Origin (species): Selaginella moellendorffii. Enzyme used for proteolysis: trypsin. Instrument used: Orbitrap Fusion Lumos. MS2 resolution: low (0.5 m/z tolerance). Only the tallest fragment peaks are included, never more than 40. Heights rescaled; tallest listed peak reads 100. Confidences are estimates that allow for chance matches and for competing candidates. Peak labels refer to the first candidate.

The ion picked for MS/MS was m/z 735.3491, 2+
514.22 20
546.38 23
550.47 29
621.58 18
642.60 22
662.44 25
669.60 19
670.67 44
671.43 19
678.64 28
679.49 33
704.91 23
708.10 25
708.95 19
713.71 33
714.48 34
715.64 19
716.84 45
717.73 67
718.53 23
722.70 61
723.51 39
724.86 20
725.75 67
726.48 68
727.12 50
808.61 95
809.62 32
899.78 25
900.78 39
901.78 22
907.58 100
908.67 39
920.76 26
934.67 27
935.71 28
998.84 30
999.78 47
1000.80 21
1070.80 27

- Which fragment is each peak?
  550.47,y4
679.49,y5 +E
808.61,y6 +E
907.58,y7 +V
1070.80,y8 +Y
621.58,y10++ +GN
662.44,b6
546.38,b5-NH3
726.48,parent-H2O++
809.62,y6 isotope
908.67,y7 isotope

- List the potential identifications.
  LDGNYVEEEVFR 0.99